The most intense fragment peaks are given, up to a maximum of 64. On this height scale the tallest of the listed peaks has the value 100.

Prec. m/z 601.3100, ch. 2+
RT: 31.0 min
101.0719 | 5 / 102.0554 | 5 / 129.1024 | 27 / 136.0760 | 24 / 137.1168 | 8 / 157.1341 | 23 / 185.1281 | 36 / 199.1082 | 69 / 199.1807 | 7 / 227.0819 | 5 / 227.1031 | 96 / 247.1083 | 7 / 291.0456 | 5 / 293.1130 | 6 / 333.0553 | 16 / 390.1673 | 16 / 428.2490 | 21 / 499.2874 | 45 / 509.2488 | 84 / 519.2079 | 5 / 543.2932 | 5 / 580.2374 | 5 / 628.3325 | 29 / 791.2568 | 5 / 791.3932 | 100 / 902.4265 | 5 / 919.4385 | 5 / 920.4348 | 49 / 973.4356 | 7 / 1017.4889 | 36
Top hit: LAPEYEAAATR[+10.0083]
ID confidence: 99%
Other possibilities: n/a
Mods: a heavy SILAC label on R11; Calculated mass: 1200.6014 Da; Precursor mass error: +3.3 ppm; Matched intensity: 86%; Backbone bonds with an ion: 7 of 10
Peak identities: E immonium (102.0554), Y immonium (136.0760), a(2) (157.1341), b(2) (185.1281), int. PE-CO (199.1082), int. PE (227.1031), int. EY (293.1130), int. PEY (390.1673), y(4) (428.2490), y(5) (499.2874), y(9)++ (509.2488), int. PEYE (519.2079), y(6) (628.3325), y(7) (791.3932), y(8)-H2O (902.4265), y(8) (920.4348), b(10) (1017.4889)

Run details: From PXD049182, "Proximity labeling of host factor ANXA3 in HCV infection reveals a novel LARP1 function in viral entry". Recorded for this sample: organism: Homo sapiens; hepatitis C virus; strain: Huh7.5; material: cell lysate streptavidin pull-down; extract: biotinylated proteins, streptavidin enrichment, in-gel trypsin digest. Digestion: trypsin. The measurements used Q Exactive as the mass spectrometer and HCD for fragmentation.